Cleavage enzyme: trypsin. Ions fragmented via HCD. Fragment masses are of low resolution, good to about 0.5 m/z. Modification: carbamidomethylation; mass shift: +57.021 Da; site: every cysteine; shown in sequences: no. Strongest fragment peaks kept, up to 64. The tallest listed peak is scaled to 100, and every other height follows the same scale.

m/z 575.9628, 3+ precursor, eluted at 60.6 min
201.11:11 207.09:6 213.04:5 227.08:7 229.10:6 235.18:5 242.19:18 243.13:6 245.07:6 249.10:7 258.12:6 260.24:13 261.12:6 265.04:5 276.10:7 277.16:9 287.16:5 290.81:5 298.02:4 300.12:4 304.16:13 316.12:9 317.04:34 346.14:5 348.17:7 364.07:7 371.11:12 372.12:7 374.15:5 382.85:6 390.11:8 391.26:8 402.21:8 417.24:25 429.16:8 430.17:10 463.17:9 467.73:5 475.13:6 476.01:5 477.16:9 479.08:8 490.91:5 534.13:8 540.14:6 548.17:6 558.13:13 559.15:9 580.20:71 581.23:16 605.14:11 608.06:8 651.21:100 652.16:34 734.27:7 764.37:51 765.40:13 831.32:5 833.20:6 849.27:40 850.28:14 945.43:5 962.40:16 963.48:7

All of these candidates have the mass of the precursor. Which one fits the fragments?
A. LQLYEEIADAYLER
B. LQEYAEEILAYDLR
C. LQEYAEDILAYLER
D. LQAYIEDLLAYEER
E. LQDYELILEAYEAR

Select C (LQEYAEDILAYLER). b and y ions with a match: 9 for A, 5 for B, 14 for C, 4 for D and 1 for E.

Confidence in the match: 0.99
Ions assigned: 304.16 is y2; 417.24 is y3; 580.20 is y4; 651.21 is y5; 764.37 is y6; 242.19 is b2; 371.11 is b3; 534.13 is b4; 605.14 is b5; 734.27 is b6; 849.27 is b7; 962.40 is b8; 430.17 is y7-H2O^2; 831.32 is b7-H2O; 581.23 is y4 iso1; 652.16 is y5 iso1; 765.40 is y6 iso1; 850.28 is b7 iso1; 963.48 is b8 iso1